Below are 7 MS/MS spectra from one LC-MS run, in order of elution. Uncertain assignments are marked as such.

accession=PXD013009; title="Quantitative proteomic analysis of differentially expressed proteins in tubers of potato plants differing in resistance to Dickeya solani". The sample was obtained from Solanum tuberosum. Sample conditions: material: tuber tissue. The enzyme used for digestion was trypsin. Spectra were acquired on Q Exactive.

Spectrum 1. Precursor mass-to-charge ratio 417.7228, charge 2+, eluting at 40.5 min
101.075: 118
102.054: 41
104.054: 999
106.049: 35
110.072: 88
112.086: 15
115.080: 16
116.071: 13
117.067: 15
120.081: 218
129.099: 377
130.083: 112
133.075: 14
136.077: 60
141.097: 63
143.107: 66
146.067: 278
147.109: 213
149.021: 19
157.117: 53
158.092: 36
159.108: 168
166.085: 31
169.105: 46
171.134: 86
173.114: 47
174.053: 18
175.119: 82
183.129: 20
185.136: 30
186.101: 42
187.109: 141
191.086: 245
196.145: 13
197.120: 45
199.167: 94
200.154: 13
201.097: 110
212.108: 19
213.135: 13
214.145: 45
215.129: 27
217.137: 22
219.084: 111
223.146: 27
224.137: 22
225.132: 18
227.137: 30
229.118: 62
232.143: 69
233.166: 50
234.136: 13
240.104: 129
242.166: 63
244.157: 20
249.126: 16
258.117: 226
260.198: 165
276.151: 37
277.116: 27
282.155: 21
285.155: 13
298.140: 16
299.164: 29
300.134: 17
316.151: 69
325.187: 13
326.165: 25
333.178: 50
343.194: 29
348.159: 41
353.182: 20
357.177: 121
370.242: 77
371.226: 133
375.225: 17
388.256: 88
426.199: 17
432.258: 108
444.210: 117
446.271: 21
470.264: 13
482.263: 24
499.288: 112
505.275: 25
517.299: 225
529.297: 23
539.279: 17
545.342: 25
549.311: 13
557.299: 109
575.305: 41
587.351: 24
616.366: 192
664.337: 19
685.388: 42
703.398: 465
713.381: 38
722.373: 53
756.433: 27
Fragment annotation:
- 104.054: imm(M)
- 703.398: y6
- 191.086: a2
- 517.299: y4
- 616.366: y5
- 260.198: y2
- 371.226: y3-NH3
- 357.177: int. VEQ
- 444.210: int. SVEQ
- 499.288: y4-H2O
- 388.256: y3
- 370.242: y3-H2O
- 316.151: int. SVE
- 685.388: y6-H2O
- 102.054: imm(E)
- 343.194: y6-H2O++
- 298.140: int. SVE-H2O
- 470.264: int. VEQL
Interpretation: MSVEQLK (0.95)
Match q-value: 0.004 | Taxon: Solanum tuberosum | Order taken from the database: L6-K7

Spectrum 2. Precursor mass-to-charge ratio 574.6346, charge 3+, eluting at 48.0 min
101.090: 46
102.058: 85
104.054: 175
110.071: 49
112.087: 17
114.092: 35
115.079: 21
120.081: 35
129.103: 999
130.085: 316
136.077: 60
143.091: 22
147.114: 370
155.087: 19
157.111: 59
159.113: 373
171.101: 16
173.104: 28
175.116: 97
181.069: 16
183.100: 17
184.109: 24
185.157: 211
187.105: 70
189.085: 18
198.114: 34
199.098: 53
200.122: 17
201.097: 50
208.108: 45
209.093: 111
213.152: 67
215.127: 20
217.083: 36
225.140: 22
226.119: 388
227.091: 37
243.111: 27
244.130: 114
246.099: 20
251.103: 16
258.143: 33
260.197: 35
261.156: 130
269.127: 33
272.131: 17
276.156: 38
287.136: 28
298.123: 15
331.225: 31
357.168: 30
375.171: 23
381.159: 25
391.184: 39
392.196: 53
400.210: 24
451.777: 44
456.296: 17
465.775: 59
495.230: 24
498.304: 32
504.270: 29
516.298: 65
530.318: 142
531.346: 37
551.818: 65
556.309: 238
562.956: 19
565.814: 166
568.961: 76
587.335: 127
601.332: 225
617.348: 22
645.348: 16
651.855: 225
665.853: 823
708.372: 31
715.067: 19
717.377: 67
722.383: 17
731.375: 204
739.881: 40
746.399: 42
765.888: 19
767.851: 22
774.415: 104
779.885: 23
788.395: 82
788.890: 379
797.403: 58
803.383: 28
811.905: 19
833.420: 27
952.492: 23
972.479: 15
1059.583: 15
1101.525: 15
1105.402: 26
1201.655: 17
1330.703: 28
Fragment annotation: -
Interpretation: unidentified

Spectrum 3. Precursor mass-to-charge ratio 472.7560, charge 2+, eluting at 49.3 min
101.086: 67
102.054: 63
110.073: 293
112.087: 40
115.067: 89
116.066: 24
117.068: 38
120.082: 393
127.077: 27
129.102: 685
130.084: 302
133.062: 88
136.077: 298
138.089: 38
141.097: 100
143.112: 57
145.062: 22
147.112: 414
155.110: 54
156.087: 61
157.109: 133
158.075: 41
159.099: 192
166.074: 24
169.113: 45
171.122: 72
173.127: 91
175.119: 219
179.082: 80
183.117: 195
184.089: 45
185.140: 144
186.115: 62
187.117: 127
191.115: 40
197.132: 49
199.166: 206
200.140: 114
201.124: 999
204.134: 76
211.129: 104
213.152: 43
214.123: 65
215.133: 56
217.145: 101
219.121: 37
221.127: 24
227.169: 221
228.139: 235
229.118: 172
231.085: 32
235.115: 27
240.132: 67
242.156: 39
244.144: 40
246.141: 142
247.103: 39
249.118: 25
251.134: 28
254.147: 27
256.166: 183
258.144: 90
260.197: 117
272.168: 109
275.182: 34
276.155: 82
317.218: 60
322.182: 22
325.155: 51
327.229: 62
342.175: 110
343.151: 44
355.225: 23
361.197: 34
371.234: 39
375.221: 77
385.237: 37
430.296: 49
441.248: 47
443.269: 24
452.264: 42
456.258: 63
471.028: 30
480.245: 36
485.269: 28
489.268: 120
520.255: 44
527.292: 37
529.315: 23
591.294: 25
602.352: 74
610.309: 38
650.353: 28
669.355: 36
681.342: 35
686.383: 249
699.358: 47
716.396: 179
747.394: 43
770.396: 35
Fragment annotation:
- 201.124: a2
- 129.102: y1-H2O
- 147.112: y1
- 130.084: y1-NH3
- 716.396: y6
- 229.118: b2
- 489.268: y4
- 342.175: int. NIN
- 258.144: y2-H2O
- 276.155: y2
- 375.221: y3
- 602.352: y5
- 102.054: imm(E)
- 325.155: b3-H2O
- 699.358: y6-NH3
- 441.248: int. NINV
- 669.355: b6
Interpretation: DLNINVEK (0.90)
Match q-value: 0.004 | Taxon: Solanum tuberosum | Order taken from the database: D1-L2

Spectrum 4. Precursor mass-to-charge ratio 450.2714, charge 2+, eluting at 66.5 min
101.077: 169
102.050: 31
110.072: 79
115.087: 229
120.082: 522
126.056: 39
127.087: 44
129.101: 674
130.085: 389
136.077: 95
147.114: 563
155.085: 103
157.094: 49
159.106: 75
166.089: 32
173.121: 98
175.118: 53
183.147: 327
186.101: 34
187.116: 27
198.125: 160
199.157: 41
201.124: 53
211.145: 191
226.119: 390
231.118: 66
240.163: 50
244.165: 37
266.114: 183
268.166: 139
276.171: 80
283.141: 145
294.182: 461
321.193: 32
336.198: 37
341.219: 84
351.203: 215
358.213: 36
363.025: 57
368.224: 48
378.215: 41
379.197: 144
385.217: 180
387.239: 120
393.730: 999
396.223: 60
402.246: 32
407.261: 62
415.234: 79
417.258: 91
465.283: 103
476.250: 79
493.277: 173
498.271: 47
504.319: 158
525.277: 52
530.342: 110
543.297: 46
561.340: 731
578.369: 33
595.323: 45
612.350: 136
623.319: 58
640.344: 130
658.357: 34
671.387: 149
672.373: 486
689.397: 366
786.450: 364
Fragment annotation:
- 393.730: y7++
- 561.340: y5
- 129.101: y1-H2O
- 147.114: y1
- 120.082: imm(F)
- 672.373: y6-NH3
- 294.182: y2
- 226.119: int. PQ
- 130.085: y1-NH3
- 689.397: y6
- 786.450: y7
- 183.147: a2
- 211.145: b2
- 385.217: y7-NH3++
- 493.277: b5
- 198.125: int. PQ-CO
- 504.319: y4
- 283.141: int. PQG
- 379.197: b4-NH3
- 268.166: int. GPL
- 640.344: int. PQGPLF
- 465.283: a5
- 276.171: y2-H2O
- 415.234: int. GPLF
- 476.250: b5-NH3
- 407.261: y3
- 396.223: b4
- 378.215: b4-H2O
- 358.213: int. PLF
- 321.193: b3-H2O
Interpretation: LPQGPLFK (0.98)
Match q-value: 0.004 | Order taken from the database: none

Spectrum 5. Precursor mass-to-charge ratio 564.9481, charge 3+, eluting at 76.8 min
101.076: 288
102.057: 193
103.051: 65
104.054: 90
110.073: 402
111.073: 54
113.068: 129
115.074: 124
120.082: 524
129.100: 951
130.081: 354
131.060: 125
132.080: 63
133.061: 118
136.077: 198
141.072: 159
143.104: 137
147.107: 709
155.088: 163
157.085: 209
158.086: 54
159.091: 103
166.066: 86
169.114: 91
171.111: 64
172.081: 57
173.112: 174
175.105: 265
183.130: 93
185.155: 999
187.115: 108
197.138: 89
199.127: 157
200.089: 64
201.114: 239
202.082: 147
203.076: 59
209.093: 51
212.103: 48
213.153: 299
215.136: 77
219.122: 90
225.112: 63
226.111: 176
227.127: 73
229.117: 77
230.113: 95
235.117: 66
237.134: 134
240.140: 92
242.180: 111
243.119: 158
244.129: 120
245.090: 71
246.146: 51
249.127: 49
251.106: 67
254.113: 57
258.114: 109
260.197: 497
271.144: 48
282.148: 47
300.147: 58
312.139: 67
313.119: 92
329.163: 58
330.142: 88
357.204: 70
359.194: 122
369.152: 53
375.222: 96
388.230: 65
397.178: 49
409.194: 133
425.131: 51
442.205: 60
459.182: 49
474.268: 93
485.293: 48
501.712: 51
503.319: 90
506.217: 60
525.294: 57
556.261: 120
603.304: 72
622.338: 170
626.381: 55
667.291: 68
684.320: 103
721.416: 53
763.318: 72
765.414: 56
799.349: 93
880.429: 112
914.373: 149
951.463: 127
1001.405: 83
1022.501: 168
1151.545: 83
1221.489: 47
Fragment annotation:
- 260.197: y2
- 102.057: imm(E)
- 1022.501: y9
- 951.463: y8
- 880.429: y7
- 375.222: y3
- 503.319: y4
- 1151.545: y10
Interpretation: VLSNQEAADC(mmts)IKDIK (0.90)
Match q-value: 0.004 | Taxon: Solanum tuberosum | Order taken from the database: V1-Q5, D9-I11, I14-K15

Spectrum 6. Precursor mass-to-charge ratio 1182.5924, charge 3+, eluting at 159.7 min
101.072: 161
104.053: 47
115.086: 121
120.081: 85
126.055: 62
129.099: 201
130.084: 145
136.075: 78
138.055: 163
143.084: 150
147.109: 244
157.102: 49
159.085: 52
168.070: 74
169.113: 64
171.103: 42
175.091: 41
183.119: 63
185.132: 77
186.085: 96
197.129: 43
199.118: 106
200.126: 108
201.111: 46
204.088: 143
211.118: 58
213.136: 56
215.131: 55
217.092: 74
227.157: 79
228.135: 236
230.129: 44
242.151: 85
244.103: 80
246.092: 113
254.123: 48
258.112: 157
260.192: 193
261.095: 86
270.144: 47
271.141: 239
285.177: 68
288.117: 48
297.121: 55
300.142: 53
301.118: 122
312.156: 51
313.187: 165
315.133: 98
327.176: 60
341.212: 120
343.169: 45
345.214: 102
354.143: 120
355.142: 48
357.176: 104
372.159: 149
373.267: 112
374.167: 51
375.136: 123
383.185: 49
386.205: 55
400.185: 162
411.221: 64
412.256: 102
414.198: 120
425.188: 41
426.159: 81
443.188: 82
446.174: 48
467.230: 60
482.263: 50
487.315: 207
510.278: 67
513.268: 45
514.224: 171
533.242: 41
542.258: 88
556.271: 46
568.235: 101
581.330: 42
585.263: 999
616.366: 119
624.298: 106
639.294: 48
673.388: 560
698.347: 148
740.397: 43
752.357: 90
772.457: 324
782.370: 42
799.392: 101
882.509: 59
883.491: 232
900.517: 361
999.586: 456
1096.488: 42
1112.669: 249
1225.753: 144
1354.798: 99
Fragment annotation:
- 673.388: y6
- 999.586: y9
- 900.517: y8
- 772.457: y7
- 1112.669: y10
- 228.135: b2
- 883.491: y8-NH3
- 400.185: int. VGEN
- 101.072: imm(Q)
- 1225.753: y11
- 375.136: int. NME
- 414.198: int. QVGE
- 616.366: y5
- 357.176: b3
- 1354.798: y12
- 315.133: int. ENA
- 542.258: b5
- 443.188: int. QENA
- 882.509: y8-H2O
- 297.121: int. ENA-H2O
- 446.174: int. EANM
- 288.117: int. ASE
- 104.053: imm(M)
Interpretation: VQENALTGTTTELDDASEANMELLVQVGENLLK (0.90)
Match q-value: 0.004 | Taxon: Solanum tuberosum | Order taken from the database: V1-Q2, N4-A5, L6-M21, E29-K33

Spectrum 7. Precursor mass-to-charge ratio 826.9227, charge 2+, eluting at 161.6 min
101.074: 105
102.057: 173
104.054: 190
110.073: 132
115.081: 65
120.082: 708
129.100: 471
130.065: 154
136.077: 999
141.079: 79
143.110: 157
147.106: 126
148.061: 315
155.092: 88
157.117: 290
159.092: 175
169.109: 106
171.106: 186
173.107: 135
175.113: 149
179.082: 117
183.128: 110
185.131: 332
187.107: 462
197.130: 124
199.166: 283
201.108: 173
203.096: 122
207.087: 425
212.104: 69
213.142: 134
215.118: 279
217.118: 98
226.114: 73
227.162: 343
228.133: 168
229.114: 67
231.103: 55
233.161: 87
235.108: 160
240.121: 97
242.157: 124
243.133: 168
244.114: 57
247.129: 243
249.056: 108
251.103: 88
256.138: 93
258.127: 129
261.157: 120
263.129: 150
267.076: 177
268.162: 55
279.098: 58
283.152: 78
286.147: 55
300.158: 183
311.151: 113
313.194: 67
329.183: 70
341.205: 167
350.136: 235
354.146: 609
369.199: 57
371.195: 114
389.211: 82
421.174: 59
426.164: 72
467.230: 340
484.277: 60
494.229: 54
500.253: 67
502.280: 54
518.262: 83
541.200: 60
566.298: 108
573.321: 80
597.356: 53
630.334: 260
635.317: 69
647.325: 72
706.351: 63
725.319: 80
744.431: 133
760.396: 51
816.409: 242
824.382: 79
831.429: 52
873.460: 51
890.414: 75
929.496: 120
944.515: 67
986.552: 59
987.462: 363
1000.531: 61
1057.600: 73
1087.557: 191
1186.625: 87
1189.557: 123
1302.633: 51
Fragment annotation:
- 136.077: imm(Y)
- 120.082: imm(F)
- 148.061: y1
- 247.129: y2
- 102.057: imm(E)
- 744.431: b6
- 1057.600: b9
- 229.114: y2-H2O
- 986.552: b8
- 597.356: b5
Interpretation: LIIEQFLEAYADVE (0.75); else something unlisted (0.25)